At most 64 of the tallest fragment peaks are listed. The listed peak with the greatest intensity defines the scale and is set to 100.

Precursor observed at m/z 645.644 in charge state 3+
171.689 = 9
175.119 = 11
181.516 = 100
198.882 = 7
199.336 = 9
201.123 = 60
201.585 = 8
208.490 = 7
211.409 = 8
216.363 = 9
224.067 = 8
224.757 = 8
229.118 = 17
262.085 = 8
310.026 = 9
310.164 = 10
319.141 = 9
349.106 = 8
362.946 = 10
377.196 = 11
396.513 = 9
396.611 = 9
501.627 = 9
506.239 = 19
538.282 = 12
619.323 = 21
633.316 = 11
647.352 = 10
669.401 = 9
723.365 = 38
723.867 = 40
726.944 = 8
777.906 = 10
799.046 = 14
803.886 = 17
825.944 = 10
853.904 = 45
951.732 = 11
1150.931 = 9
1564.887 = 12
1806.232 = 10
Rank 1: DITC[+57.0215]PLC[+57.0215]KDNVLEAMR
How sure: 90%
Alternative assignments: -
Formula: C79H135N23O27S3
Calculated monoisotopic mass: 1933.9060 Da
Matched intensity: 43%
Source protein: RING-type domain-containing protein (CHLRE_16g651400v5, A0A2K3CSW3)
Residues: 1963-1978
Peaks accounted for: y1 = 175.119, a2 = 201.123, b2 = 229.118, y5++ = 310.164, y3 = 377.196, y4 = 506.239, y9++ = 538.282, y5 = 619.323, y12++ = 723.365, y12++ isotope = 723.867, y14++ = 853.904

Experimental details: Taxon: Chlamydomonas reinhardtii. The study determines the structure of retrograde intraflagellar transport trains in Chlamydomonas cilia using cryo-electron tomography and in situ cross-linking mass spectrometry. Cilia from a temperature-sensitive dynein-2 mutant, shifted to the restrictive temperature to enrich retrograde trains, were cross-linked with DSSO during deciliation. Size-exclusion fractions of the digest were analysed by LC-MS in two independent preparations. Recorded for this sample: strain: CC-4422 (dhc1b-3, mt+); genotype: dhc1b-3 temperature-sensitive dynein-2 heavy chain mutant; material: cilia; treatment: 34 °C for 10 hours, in situ DSSO cross-linking; medium: Tris-acetate-phosphate (TAP); extract: DSSO cross-linked peptides, size exclusion chromatography fraction; fraction: SEC C4. Protease for the digest: trypsin. The peptides were measured on Orbitrap Eclipse.